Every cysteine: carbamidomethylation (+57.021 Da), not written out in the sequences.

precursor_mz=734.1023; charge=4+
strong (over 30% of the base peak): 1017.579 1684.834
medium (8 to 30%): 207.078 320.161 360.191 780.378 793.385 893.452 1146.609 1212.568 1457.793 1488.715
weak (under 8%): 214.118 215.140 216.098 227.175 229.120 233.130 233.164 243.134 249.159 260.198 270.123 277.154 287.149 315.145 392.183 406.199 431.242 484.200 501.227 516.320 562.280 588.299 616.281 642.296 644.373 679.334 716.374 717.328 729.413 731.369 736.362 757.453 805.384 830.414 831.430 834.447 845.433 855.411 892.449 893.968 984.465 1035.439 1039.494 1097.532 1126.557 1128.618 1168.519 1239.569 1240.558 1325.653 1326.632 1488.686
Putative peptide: QWWFGGGTDLTPVYIDLEDATHFHK (prob. 99%)
Elemental formula: C138H189N33O39 | Monoisotopic mass: 2932.3820 Da | Backbone bonds with an ion: 12 of 24 | Neutral mass: 2932.380 Da | Residues whose order the peaks leave open: Q1-W2, F4-D9, P12-V13, D19-H22, F23-K25
Peak identities:
| m/z | ion |
|---|---|
| 1684.834 | y14 |
| 1212.568 | y10 |
| 893.452 | y15^2+ |
| 1488.715 | y12 |
| 360.191 | internal PVY |
| 1035.439 | b9 |
| 984.465 | y8 |
| 484.200 | b3-NH3 |
| 501.227 | b3 |
| 216.098 | internal GGT |
| 431.242 | y3 |
| 287.149 | a2 |
| 855.411 | y7 |
| 1325.653 | y11 |
| 1097.532 | y9 |
| 562.280 | y14^3+ |
| 392.183 | internal YID |
| 315.145 | b2 |

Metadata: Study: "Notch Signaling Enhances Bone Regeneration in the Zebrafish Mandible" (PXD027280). The material is from Danio rerio. Recorded for this sample: material: regenerating mandible tissue. The peptides result from digestion with trypsin. The spectra were recorded on Q Exactive HF. Multiply charged fragments may be listed at their singly charged m/z, since the data were charge-deconvoluted.